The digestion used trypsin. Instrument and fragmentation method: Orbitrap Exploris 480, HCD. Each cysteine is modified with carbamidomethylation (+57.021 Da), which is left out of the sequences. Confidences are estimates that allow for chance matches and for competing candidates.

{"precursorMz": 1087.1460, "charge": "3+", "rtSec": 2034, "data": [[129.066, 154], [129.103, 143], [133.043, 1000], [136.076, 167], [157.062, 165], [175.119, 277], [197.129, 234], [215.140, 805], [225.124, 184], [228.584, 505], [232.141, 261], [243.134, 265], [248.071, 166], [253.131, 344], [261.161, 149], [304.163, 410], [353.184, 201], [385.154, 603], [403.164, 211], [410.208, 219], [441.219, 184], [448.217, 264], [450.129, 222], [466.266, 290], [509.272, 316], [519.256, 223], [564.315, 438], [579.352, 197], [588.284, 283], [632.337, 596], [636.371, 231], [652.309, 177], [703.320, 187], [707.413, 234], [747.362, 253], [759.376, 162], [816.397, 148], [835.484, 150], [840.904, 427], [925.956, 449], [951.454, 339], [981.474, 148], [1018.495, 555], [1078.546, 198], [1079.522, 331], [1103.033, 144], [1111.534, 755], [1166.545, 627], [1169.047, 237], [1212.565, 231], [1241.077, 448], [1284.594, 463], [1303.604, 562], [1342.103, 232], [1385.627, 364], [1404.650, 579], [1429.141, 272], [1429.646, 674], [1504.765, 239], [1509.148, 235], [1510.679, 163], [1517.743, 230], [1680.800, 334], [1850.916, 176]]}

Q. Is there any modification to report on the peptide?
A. Modifications to report: none.

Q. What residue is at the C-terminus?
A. Arginine (R)

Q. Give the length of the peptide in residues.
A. 30 residues long.

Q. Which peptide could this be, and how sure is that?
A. EICSSDSGSDWGQGIYLTHSQGFDIASEGR - 99%

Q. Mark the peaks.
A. immonium C(cam) 133.043 | immonium Y 136.076 | y1 175.119 | a2 215.140 | b2-H2O 225.124 | y2 232.141 | b2 243.134 | internal CS 248.071 | b3-H2O 385.154 | b3 403.164 | y4 448.217 | internal CSSD 450.129 | y5 519.256 | y6 632.337 | y12 2+ 652.309 | y7 747.362 | y14 2+ 759.376 | y15 2+ 840.904 | y17 2+ 925.956 | y9 951.454 | y18-NH3 2+ 981.474 | y19 2+ 1018.495 | y10 1079.522 | y20-NH3 2+ 1103.033 | y20 2+ 1111.534 | y11 1166.545 | y21 2+ 1169.047 | y22 2+ 1212.565 | y23 2+ 1241.077 | y24 2+ 1284.594 | y12 1303.604 | y25 2+ 1342.103 | y26 2+ 1385.627 | y13 1404.650 | y27 2+ 1429.141 | y27 2+ isotope 1429.646 | y28 2+ 1509.148 | y14 1517.743 | y15 1680.800 | y17 1850.916